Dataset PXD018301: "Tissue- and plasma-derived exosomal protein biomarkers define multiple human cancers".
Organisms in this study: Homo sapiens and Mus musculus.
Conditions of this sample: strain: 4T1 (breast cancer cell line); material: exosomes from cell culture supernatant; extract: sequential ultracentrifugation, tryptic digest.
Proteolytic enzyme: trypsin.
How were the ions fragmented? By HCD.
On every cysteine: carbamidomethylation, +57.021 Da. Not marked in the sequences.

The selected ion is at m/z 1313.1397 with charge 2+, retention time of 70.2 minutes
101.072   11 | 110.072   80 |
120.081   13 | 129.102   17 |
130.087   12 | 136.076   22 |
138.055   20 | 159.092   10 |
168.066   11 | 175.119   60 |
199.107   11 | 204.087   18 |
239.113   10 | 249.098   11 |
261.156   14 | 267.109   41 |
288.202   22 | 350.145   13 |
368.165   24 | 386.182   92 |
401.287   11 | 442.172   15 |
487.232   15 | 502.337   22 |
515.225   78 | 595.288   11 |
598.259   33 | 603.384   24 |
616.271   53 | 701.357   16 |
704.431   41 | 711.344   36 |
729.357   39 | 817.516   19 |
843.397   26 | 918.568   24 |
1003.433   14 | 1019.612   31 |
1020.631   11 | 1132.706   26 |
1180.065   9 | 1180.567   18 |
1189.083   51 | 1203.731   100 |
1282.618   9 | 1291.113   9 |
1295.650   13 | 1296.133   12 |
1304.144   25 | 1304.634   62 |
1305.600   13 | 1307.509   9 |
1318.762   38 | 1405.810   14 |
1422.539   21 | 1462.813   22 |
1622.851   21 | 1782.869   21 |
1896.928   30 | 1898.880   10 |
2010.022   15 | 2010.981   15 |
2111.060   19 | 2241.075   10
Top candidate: TFHETLNCCGSN(+0.98)ALTTLTTTILR
Confidence: secure, 99%
PTMs: deamidation on N12; Formula: C110H181N31O39S2; Mass error: +2.8 ppm; Explained intensity: 81%; Organism: Mus musculus; Observed mass: 2624.265 Da; Order taken from the database: T1-F2
Peak assignments: 110.07 = imm. H, 120.08 = imm. F, 175.12 = y1, 239.11 = int HE-CO, 249.10 = int HE-H2O, 267.11 = int HE, 288.20 = y2, 368.17 = b3-H2O, 386.18 = b3, 401.29 = y3, 487.23 = a4, 502.34 = y4, 515.23 = b4, 598.26 = b5-H2O, 603.38 = y5, 616.27 = b5, 704.43 = y6, 711.34 = b6-H2O, 729.36 = b6, 817.52 = y7, 843.40 = b7, 918.57 = y8, 1003.43 = b8, 1019.61 = y9, 1132.71 = y10, 1180.07 = y21-H2O(2+), 1180.57 = y21-NH3(2+), 1189.08 = y21(2+), 1203.73 = y11, 1304.14 = precursor-H2O(2+), 1304.63 = precursor-NH3(2+), 1307.51 = b11, 1318.76 = y12, 1405.81 = y13, 1422.54 = b12, 1462.81 = y14, 1622.85 = y15, 1782.87 = y16, 1896.93 = y17, 2010.02 = y18, 2111.06 = y19